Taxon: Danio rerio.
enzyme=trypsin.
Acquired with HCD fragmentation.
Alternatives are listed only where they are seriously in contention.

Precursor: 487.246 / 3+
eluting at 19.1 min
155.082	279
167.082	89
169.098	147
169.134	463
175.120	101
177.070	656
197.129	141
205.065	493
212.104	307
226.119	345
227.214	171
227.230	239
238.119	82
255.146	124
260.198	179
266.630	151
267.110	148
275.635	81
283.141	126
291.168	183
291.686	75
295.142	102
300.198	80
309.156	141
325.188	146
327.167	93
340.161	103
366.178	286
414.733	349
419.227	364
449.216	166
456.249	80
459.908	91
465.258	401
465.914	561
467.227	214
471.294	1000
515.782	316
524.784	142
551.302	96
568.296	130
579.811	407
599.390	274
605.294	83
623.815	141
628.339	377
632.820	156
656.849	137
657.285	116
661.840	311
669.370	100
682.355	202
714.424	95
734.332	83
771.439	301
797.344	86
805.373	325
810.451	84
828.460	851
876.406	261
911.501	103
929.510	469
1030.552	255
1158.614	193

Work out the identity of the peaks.
y2 (260.198), y4 (471.294), y5 (599.390), y5++ (300.198), y6 (714.424), y7 (771.439), y8 (828.460), y8++ (414.733), y9 (929.510), y9++ (465.258), y10 (1030.552), y10++ (515.782), y11++ (551.302), y12 (1158.614), y12++ (579.811), y13++ (628.339), y13+++ (419.227), y14++ (656.849), b2 (205.065), y5-NH3++ (291.686), y8-H2O (810.451), y9-H2O (911.501), y9-H2O++ (456.249), b3-CH4SO (238.119), b4-CH4SO (295.142), b5-CH4SO (366.178), b6-CH4SO (467.227), b10-CH4SO (797.344), a2 (177.070), precursor-CH4SO+++ (465.914), int(GP) (155.082), int(PN) (212.104), int(PGA) (226.119), int(GPGA) (283.141), int(PNL) (325.188), int(PGAT) (327.167)

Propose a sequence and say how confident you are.
M[Oxidation]GPGATTGGDKPNLK [99%]